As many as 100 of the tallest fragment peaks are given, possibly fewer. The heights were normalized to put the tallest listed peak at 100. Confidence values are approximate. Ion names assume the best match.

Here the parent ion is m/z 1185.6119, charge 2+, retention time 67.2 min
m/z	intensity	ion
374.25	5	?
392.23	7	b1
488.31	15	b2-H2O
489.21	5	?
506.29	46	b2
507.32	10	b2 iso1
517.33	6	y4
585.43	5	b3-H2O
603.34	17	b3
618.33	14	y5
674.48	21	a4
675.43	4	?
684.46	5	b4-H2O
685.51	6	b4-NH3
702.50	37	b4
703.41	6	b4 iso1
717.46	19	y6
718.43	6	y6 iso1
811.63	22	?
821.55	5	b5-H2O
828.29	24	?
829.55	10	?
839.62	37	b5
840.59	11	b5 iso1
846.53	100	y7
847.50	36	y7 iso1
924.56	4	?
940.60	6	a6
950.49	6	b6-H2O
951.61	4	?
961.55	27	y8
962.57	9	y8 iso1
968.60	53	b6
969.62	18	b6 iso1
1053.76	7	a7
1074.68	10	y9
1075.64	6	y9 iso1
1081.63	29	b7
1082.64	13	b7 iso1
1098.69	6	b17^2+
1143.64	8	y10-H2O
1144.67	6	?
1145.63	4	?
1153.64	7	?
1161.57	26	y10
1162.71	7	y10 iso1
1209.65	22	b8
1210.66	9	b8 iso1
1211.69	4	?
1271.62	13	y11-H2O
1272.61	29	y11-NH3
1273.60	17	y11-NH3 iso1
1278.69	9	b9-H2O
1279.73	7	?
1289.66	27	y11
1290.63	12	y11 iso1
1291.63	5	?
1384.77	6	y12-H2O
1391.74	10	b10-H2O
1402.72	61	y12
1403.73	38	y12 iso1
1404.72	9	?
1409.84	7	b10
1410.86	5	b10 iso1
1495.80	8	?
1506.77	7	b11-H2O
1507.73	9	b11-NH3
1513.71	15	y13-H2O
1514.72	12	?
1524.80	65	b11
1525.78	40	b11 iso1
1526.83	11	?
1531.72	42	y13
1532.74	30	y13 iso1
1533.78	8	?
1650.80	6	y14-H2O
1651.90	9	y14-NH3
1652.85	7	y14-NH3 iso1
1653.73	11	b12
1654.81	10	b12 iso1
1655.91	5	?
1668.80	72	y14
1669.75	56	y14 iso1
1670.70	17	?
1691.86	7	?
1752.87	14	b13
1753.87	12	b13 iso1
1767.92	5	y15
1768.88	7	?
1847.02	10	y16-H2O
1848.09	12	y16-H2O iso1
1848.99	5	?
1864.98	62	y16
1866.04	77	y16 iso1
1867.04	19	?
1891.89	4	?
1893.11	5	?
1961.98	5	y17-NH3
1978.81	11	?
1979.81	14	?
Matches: {"(itraq8)-SNPVHEIQSLDEVTNLDR": "99%"}
PTMs: an iTRAQ 8-plex tag on the N-terminus
Calculated mass: 2369.2130 Da
Precursor mass error: -1.6 ppm
Share of listed intensity explained: 85%
Bond coverage: 15 of 17
Protein match: Endoplasmic reticulum resident protein 44 (Erp44, A6KJF6)
Protein positions: 141-158
Precursor neutral mass: 2369.209 Da

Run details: The biological material was derived from Rattus rattus. Sample details: material: INS-1E insulinoma cells; strain: INS-1E. The protein sample was treated with trypsin for digestion. The measurements used LTQ Orbitrap Velos as the mass spectrometer and CID for fragmentation. Low-resolution MS/MS; allow 0.5 m/z on fragment masses.